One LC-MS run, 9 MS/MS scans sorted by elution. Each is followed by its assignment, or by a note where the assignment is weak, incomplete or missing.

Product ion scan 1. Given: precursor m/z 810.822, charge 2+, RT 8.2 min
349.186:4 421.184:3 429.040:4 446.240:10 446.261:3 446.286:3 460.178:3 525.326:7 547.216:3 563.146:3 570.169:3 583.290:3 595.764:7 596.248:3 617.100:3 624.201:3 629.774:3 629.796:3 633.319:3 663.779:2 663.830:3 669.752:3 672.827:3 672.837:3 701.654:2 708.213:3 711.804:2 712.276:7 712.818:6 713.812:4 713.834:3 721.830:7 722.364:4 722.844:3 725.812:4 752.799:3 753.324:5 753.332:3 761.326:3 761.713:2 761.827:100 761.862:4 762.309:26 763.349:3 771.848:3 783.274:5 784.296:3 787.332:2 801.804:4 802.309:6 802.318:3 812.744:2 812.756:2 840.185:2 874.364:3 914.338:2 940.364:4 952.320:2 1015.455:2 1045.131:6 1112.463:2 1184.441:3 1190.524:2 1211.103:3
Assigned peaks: 349.186 y(3)+ +SSR, 446.240 y(4)+ +P, 583.290 y(5)+ +H, 1015.455 y(11)+, 629.774 y(14)-H3PO4++, 669.752 y(14)-H2O++, 940.364 b(11)-H3PO4+, 761.827 precursor-H3PO4++, 801.804 precursor-H2O++, 802.309 precursor-NH3++
What it could be:
* TYS[+79.9663]SSGSSGGSHPSSR (0.35)
* TYSS[+79.9663]SGSSGGSHPSSR (0.20)
* TYSSS[+79.9663]GSSGGSHPSSR (0.15)
* TYSSSGSSGGS[+79.9663]HPSSR (0.10)
The fragments leave the site open.

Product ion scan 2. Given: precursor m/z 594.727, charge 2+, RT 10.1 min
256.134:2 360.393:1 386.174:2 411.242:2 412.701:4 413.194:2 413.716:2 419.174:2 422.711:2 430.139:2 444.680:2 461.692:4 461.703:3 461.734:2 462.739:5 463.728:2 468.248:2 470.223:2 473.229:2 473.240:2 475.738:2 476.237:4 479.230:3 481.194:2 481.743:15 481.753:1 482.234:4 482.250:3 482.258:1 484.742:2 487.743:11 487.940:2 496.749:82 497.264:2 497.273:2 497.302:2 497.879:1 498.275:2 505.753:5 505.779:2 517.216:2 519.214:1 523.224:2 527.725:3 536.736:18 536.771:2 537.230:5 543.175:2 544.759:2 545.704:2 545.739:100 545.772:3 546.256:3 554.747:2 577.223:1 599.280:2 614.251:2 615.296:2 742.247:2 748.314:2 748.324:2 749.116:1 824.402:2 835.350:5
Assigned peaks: 748.314 y(5)+, 835.350 y(6)+ +S, 461.692 y(7)++ +S, 824.402 y(7)-H3PO4+, 412.701 y(7)-H3PO4++, 256.134 b(3)-H3PO4+, 545.739 precursor-H3PO4++
What it could be:
* S[+79.9663]VSSSS[+79.9663]YRR (0.40)
* S[+79.9663]VSSS[+79.9663]SYRR (0.30)
* S[+79.9663]VSSSSY[+79.9663]RR (0.15)
The fragments leave the site open.

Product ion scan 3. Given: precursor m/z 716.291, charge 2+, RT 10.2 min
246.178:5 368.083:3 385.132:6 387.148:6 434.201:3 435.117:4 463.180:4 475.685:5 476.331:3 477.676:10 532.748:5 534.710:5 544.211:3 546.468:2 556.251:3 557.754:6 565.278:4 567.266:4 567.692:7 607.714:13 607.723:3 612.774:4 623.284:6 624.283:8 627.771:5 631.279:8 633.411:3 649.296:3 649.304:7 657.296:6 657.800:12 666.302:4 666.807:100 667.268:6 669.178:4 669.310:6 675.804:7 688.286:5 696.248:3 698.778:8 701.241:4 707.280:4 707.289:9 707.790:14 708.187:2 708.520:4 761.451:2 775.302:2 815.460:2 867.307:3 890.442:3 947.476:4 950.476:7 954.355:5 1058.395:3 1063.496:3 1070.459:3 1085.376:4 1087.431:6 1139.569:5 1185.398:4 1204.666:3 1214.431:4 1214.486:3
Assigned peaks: 624.283 b(6)+, 867.307 b(7)+ +Y[+79.9663], 954.355 b(8)+ +S, 477.676 b(8)++, 1085.376 b(9)+ +M, 1214.431 b(10)+ +E, 607.723 b(10)++, 707.280 precursor-H2O++, 707.790 precursor-NH3++
What it could be:
* HRGSADY[+79.9663]SMEAK (0.90)
Theoretical neutral mass: 1430.5650 Da; Explained intensity: 13%

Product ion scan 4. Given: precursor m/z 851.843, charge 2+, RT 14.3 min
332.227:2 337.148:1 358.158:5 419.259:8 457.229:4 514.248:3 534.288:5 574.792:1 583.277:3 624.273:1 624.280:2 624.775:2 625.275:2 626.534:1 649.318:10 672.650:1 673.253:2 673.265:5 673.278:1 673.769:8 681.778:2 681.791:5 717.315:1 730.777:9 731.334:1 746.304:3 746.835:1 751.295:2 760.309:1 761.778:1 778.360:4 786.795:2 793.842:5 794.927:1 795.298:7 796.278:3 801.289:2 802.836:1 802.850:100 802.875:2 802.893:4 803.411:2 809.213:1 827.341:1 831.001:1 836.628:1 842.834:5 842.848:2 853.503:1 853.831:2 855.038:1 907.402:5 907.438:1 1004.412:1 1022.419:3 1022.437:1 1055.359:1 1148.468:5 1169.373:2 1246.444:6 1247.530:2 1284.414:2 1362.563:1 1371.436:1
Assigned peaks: 907.402 y(7)+, 1022.419 y(8)+ +D, 796.278 b(7)+, 1246.444 b(11)+, 1004.412 y(8)-H2O+, 583.277 b(6)-H3PO4+, 1148.468 b(11)-H3PO4+, 802.850 precursor-H3PO4++, 842.834 precursor-H2O++, 358.158 VEE internal
What it could be:
* T[+79.9663]VEEAADLS[+79.9663]LGYM[+15.9949]K (0.40)
* T[+79.9663]VEEAADLSLGY[+79.9663]M[+15.9949]K (0.15)
The fragments leave the site open.

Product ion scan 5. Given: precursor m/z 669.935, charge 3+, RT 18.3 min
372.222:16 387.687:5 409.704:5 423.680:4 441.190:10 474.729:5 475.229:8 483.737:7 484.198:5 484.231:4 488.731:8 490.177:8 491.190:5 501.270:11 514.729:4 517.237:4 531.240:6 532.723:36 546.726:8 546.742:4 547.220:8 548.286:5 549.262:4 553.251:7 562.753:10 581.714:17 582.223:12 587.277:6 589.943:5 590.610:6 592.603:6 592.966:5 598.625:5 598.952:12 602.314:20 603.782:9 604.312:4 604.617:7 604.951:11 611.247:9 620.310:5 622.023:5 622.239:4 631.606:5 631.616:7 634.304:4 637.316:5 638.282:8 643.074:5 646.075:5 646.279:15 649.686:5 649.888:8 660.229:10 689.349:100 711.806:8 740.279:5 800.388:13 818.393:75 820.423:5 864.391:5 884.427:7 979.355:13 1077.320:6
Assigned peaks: 372.222 y(3)+ +PQK, 501.270 y(4)+ +E, 602.314 y(5)+ +T, 689.349 y(6)+ +S, 818.393 y(7)+ +E, 409.704 y(7)++, 1077.320 b(9)+, 660.229 b(11)++ +IE, 484.231 y(4)-NH3+, 800.388 y(7)-H2O+, 587.277 y(11)-NH3++, 979.355 b(9)-H3PO4+, 490.177 b(9)-H3PO4++, 546.726 b(10)-H3PO4++, 611.247 b(11)-H3PO4++
What it could be:
* S[+79.9663]RPTS[+79.9663]EGSDIESTEPQK (0.25)
* SRPTS[+79.9663]EGS[+79.9663]DIESTEPQK (0.20)
* S[+79.9663]RPTSEGS[+79.9663]DIESTEPQK (0.15)
* S[+79.9663]RPT[+79.9663]SEGSDIESTEPQK (0.10)
The fragments leave the site open.

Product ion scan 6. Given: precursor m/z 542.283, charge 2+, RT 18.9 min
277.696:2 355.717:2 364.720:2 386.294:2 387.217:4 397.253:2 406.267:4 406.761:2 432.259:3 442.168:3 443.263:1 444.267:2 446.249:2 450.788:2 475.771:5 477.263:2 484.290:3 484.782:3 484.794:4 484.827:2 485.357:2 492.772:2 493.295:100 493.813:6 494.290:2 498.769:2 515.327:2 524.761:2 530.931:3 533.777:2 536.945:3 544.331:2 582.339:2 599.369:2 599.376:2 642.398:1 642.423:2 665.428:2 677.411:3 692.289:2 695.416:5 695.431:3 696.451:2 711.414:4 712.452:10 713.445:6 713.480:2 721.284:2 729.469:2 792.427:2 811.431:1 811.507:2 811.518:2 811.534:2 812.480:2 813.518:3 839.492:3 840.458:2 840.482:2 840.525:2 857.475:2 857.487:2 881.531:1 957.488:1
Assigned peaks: 442.168 y(3)+ +S[+79.9663]QK, 498.769 y(8)++, 387.217 b(4)+, 642.398 b(6)+ +RV, 443.263 y(4)-H3PO4+, 599.369 y(5)-H3PO4+, 712.452 y(6)-H3PO4+, 792.427 y(6)-H2O+, 811.518 y(7)-H3PO4+, 406.267 y(7)-H3PO4++, 446.249 y(7)-H2O++, 711.414 b(7)-H3PO4+, 493.295 precursor-H3PO4++, 533.777 precursor-NH3++
What it could be:
* SSVLRVS[+79.9663]QK (0.99)
Theoretical neutral mass: 1082.5485 Da; Explained intensity: 54%

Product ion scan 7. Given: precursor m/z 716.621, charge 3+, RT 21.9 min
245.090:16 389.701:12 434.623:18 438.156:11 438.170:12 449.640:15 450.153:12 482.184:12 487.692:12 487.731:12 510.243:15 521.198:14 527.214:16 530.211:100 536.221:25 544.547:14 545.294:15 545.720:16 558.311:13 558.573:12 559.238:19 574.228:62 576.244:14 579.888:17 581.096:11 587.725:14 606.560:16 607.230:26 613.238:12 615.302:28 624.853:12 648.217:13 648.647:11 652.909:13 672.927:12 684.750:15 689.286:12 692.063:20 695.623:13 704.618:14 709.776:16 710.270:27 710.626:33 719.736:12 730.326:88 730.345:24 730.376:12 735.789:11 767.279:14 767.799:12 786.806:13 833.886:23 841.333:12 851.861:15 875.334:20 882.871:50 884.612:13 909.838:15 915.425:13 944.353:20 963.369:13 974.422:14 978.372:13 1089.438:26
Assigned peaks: 875.334 y(7)+, 438.170 y(7)++, 530.211 y(9)++ +PS, 587.725 y(10)++ +D, 709.776 y(12)++ +PM[+15.9949], 767.279 y(13)++ +D, 615.302 b(5)+, 730.326 b(6)+ +D, 974.422 b(8)+ +PM[+15.9949], 1089.438 b(9)+ +D, 944.353 y(8)-H2O+, 521.198 y(9)-H2O++, 536.221 b(9)-H2O++, 978.372 b(17)-H2O++, 710.626 precursor-H2O+++
What it could be:
* KDEELDPM[+15.9949]DPSSY[+79.9663]SDAPR (0.80)
* KDEELDPM[+15.9949]DPSSYS[+79.9663]DAPR (0.05)
The fragments leave the site open.

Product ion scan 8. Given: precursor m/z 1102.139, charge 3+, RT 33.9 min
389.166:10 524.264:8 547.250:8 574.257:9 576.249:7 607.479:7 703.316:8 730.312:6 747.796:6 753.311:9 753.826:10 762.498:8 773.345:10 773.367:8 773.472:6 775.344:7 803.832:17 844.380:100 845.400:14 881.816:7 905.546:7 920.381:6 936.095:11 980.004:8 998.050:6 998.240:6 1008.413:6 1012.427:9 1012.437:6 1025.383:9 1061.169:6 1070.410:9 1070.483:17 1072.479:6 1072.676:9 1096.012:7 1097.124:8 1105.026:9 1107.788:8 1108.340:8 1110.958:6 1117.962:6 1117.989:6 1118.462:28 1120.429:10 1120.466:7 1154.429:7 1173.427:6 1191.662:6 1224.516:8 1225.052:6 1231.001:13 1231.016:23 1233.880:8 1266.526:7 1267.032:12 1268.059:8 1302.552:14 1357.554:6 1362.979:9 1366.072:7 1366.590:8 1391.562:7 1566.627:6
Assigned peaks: 524.264 y(3)+ +WYR, 753.311 y(10)++, 803.832 y(11)++ +T, 1117.962 y(17)++, 1231.016 y(19)++ +PE, 1266.526 y(20)++ +A, 1366.072 y(22)++ +QA, 574.257 b(5)+, 773.345 b(7)+ +QA, 844.380 b(8)+ +A, 1070.483 b(10)+ +PE, 1391.562 y(9)-NH3+, 1357.554 y(22)-NH3++, 1267.032 y(20)++ iso1
What it could be:
* STEQQQAAPEPDPSTMTPQEQQQY[+79.9663]WYR (0.80)
* STEQQQAAPEPDPSTMTPQEQQQYWY[+79.9663]R (0.10)
The fragments leave the site open.

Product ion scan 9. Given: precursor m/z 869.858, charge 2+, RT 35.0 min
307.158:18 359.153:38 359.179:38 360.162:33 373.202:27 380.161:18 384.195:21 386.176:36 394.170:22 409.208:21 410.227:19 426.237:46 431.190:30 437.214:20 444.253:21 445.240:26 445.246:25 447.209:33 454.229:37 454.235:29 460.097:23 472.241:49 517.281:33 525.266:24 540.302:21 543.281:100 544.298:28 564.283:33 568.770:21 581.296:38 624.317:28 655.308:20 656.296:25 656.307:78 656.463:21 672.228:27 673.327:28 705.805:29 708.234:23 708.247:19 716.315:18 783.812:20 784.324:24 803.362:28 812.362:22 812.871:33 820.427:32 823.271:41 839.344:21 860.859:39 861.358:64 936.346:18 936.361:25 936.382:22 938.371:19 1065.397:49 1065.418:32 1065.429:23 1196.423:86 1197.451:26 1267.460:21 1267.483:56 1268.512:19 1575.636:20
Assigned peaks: 394.170 y(3)+ +SC[+57.0215]K, 708.247 y(5)+ +Y[+79.9663]A, 823.271 y(6)+ +D, 936.346 y(7)+ +I, 1065.397 y(8)+ +E, 1196.423 y(9)+ +M, 1267.483 y(10)+ +A, 783.812 y(13)++ +EGI, 359.153 b(4)+, 472.241 b(5)+ +I, 543.281 b(6)+ +A, 803.362 b(8)+ +ME, 447.209 y(4)-H2O+, 454.229 b(5)-H2O+, 525.266 b(6)-H2O+, 656.307 b(7)-H2O+, 860.859 precursor-H2O++, 861.358 precursor-NH3++
What it could be:
* ATEGIAMEIDY[+79.9663]ASC[+57.0215]K (0.99)
Theoretical neutral mass: 1737.6991 Da; Explained intensity: 40%

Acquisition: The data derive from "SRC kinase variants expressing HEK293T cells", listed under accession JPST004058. Taxon: Homo sapiens. Sample conditions: strain: HEK293T; material: cell lysate; extract: TiO2 phosphopeptide enrichment. Digestion protease: trypsin.